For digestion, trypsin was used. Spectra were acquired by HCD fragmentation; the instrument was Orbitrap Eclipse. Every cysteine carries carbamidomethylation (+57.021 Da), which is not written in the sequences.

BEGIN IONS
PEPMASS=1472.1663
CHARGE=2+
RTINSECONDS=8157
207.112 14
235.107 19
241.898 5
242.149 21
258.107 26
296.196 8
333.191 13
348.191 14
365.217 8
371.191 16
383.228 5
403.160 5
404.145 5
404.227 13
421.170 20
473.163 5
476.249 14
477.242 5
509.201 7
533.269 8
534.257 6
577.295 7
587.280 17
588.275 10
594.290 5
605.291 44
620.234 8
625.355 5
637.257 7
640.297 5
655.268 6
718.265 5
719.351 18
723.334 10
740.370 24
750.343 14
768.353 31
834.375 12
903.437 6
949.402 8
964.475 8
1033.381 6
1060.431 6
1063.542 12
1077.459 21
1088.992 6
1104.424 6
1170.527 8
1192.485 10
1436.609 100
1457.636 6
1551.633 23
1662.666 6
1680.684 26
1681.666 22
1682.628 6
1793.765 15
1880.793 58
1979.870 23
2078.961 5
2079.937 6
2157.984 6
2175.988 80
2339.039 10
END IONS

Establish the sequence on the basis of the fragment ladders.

Precursor m/z 1472.1663, charge 2+, neutral mass 2942.318 Da.

Reading from the C-terminal end, the y series starts at water plus a proton (19.018):
y2 333.191: +314.173 = tentatively K + W, order unknown
y3 404.227: +71.036 = A
y4 533.269: +129.042 = E
y5 719.351: +186.082 = W
y6 834.375: +115.024 = D
y7 949.402: +115.027 = D
y8 1077.459: +128.057 = Q
y9 1192.485: +115.026 = D
y11 1436.609: +244.124 = tentatively F + P, or L/I + M, order unknown
y12 1551.633: +115.024 = D
y13 1680.684: +129.051 = E
y14 1793.765: +113.081 = L/I
y15 1880.793: +87.028 = S
y16 1979.870: +99.077 = V
y18 2175.988: +196.118 = tentatively P + V, order unknown
y19 2339.039: +163.051 = Y
Gap from the last y ion to MH+: 604.29 = a stretch of undetermined residues

b ions: N-terminus first, starting mass one proton (1.007):
b2 235.107: +234.100 = tentatively A + Y, or F + S, or H + P, order unknown
b3 348.191: +113.084 = L/I
b4 476.249: +128.058 = Q
b5 605.291: +129.042 = E
b6 768.353: +163.062 = Y
b8 964.475: +196.122 = tentatively P + V, order unknown
b9 1063.542: +99.067 = V

What the steps support is <gap 234.100>LQEY<gap 196.122>VSLED<gap 244.124>DQDDWEA<gap 314.173>; they leave the rest open. Mass does not tell L from I, so L stands for either.

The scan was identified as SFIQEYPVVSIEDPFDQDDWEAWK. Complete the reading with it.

234.100 Da is SF, whose residues add up to 234.100.
196.122 Da is PV, whose residues add up to 196.121.
244.124 Da is PF, whose residues add up to 244.121.
314.173 Da is WK, whose residues add up to 314.174.
Peptide mass: 2942.329 Da (calculated).

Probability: 0.99
Assignments:
ion	m/z
a2	207.112
b2	235.107
int. IQ	242.149
int. QE	258.107
int. PVV	296.196
y2	333.191
b3	348.191
int. IQE	371.191
int. PVVS	383.228
int. QEY-H2O	403.160
y3	404.227
int. QEY	421.170
b4	476.249
y4	533.269
int. IQEY	534.257
a5	577.295
b5-H2O	587.280
b5	605.291
int. PVVSIE	625.355
int. PFDQDD	718.265
y5	719.351
b6-H2O	750.343
b6	768.353
y6	834.375
y7	949.402
b8	964.475
y8-NH3	1060.431
b9	1063.542
y8	1077.459
y9	1192.485
y11	1436.609
y12	1551.633
y13-H2O	1662.666
y13	1680.684
y14	1793.765
y15	1880.793
y16	1979.870
y18-H2O	2157.984
y18	2175.988
y19	2339.039